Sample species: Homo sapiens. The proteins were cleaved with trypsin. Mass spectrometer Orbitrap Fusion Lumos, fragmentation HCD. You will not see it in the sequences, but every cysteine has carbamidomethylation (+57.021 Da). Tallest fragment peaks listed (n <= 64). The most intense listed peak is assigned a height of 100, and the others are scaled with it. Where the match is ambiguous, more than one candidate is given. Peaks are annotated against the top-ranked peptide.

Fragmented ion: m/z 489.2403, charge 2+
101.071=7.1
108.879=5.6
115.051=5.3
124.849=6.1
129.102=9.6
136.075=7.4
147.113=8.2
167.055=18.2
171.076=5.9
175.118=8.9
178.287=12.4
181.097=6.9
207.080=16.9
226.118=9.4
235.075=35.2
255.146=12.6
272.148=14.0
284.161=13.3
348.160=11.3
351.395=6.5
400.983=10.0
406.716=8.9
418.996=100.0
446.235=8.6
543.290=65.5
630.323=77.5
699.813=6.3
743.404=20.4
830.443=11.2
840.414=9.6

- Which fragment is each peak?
  175.118 = y1, 446.235 = y4, 543.290 = y5, 272.148 = y5++, 630.323 = y6, 743.404 = y7, 830.443 = y8, 235.075 = b2, 348.160 = b3, 255.146 = y2-NH3, 406.716 = y8-H2O++, 171.076 = b2-CH4SO, 284.161 = b3-CH4SO, 207.080 = a2

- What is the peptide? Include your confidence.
  M(+15.99)SLSPSSPR
How sure: high, 99%

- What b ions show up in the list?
  b2 and b3.

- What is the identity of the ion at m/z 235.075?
  The signal at m/z 235.075 corresponds to b2, namely the first 2 residues (MS), charge 1+.